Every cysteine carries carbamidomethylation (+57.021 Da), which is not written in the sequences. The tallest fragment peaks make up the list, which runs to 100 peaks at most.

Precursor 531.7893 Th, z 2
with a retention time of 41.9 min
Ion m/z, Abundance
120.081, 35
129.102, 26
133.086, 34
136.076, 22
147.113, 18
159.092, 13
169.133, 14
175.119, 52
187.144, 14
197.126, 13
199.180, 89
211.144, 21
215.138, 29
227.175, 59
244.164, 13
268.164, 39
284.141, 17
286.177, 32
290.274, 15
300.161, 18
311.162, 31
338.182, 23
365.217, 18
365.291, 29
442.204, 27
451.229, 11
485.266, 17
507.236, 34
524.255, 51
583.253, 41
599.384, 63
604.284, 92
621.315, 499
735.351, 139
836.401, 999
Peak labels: 175.119 -> y1 +R; 338.182 -> y2 +Y; 524.255 -> y3 +W; 621.315 -> y4 +P; 311.162 -> y4²⁺; 735.351 -> y5 +N; 836.401 -> y6 +T; 227.175 -> b2 +LL; 507.236 -> y3-NH3; 604.284 -> y4-NH3; 199.180 -> a2; 187.144 -> LT-CO internal; 197.126 -> LT-H2O internal; 215.138 -> LT internal; 284.141 -> PW internal; 136.076 -> imm Y; 159.092 -> imm W
Best match: LLTNPWYR - 0.99
Modifications: none; Chemical formula: C51H75N13O12; Theoretical neutral mass: 1061.5658 Da; Precursor error: -1.7 ppm; Explained intensity: 82%; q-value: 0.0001

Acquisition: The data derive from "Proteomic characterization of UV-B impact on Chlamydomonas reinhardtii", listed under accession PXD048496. The sample material stems from Chlamydomonas reinhardtii. The study examines how UV-B exposure changes the proteome of the green alga Chlamydomonas reinhardtii, with attention to photoprotection and light-harvesting complex proteins. Cells were exposed to UV-B or kept under a UV-B-blocking filter, both under dim white light, for 16 h, in three biological replicates each. Sample conditions: material: cells, membrane-enriched pellet; treatment: UV-B; time: 16 h; medium: High Salt Medium. Proteolysis: trypsin. The instrument used was Q Exactive HF.